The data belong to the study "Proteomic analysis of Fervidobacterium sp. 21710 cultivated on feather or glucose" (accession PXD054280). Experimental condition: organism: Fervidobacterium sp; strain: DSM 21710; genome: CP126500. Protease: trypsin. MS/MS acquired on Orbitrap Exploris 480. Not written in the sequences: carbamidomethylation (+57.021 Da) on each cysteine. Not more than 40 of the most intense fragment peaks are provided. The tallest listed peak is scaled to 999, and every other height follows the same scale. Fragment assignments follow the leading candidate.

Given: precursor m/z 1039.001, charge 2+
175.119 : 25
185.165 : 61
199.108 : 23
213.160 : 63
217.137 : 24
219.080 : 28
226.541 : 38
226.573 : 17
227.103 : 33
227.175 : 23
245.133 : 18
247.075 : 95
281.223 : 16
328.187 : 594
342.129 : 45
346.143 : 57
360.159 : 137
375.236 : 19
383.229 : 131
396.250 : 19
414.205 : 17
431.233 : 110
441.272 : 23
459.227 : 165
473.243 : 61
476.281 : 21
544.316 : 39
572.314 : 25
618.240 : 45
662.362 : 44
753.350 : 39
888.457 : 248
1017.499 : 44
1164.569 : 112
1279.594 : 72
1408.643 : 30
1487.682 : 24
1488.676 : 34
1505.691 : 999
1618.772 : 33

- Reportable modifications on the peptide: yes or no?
  No, none.

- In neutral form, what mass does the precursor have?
  The value is 2075.987 Da, the product of (m/z − 1.00728) and 2.

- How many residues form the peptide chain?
  17 residues long.

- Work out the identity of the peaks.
  175.119  y(1)
375.236  y(3)
476.281  y(4)
662.362  y(5)
888.457  y(7)
1017.499  y(8)
1164.569  y(9)
1279.594  y(10)
1408.643  y(11)
1505.691  y(12)
753.350  y(12)++
1618.772  y(13)
213.160  b(2)
328.187  b(3)
459.227  b(4)
572.314  b(5)
1487.682  y(12)-H2O
1488.676  y(12)-NH3
185.165  a(2)
431.233  a(4)
544.316  a(5)
199.108  int(PE-CO)
217.137  int(MI-CO)
219.080  int(DM-CO)
227.103  int(PE)
245.133  int(MI)
247.075  int(DM)
342.129  int(PED)
346.143  int(VDM)
360.159  int(DMI)
618.240  int(PEDFE)

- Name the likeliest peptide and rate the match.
  LVDMIPEDFEPEWTSLR
Estimated confidence: very strong